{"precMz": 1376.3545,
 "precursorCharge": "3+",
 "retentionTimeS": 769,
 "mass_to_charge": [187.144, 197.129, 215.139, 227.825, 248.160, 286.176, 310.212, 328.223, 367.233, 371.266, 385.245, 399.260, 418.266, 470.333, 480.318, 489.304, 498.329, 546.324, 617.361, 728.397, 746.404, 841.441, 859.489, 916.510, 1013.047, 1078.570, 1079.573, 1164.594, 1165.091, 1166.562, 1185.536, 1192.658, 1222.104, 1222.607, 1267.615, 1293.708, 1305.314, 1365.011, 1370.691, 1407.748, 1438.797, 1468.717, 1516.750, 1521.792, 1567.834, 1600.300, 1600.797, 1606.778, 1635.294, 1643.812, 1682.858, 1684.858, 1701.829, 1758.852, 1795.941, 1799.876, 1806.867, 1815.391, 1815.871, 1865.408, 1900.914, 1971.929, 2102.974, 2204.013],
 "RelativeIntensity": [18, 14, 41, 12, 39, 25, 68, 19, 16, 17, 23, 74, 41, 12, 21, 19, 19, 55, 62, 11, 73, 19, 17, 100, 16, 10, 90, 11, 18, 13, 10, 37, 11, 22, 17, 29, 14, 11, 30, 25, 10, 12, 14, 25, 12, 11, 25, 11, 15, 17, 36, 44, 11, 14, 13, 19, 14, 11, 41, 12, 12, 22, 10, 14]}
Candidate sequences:
#1 LTIAVNNDSPAKTIEDLKTMGDDYNNTLYGIEAGAGLTK (confidence 0.99)
PTMs: none; Monoisotopic mass: 4126.0416 Da; Precursor mass error: +0.0 ppm; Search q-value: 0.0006; Order not fixed by the main ion series: L1-T2, N6-D8, P10-I14, G21-D22, G36-L37, T38-K39
Peaks accounted for: a2 187.144 | b2-H2O 197.129 | b2 215.139 | y2 248.160 | internal TIA 286.176 | b3-H2O 310.212 | b3 328.223 | a4 371.266 | internal TIAV 385.245 | b4 399.260 | y4 418.266 | a5 470.333 | b5-H2O 480.318 | y5 489.304 | b5 498.329 | y6 546.324 | y7 617.361 | y8-H2O 728.397 | y8 746.404 | b8 841.441 | y9 859.489 | y10 916.510 | b19 2+ 1013.047 | b20 2+ 1078.570 | y11 1079.573 | b22 2+ 1164.594 | b22 2+ M+1 1165.091 | y22 2+ 1166.562 | y12 1192.658 | b23 2+ 1222.104 | b23 2+ M+1 1222.607 | y13 1293.708 | parent-NH3 3+ 1370.691 | y14 1407.748 | b14 1438.797 | y15 1521.792 | b15 1567.834 | y30 2+ 1600.300 | y30 2+ M+1 1600.797 | y31-NH3 2+ 1635.294 | y31 2+ 1643.812 | b16 1682.858 | y16 1684.858 | b17 1795.941 | y17 1799.876 | y34-NH3 2+ 1806.867 | y19 1971.929 | y20 2102.974 | y21 2204.013

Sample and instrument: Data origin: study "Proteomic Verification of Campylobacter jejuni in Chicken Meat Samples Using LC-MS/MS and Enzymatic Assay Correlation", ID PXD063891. Colonies lysed in urea or SDS loading buffer with heat, short SDS-PAGE stacking into one band, in-gel trypsin digestion, desalting; nanoLC C18 20-min gradient, Orbitrap Exploris 240 positive mode DDA. Experimental condition: material: bacterial colonies isolated from retail chicken meat; medium: selective agar, microaerobic, 37 °C; extract: whole-cell lysate, in-gel trypsin digest. Peptides were generated by digestion with trypsin. Data were collected on Orbitrap Exploris 240.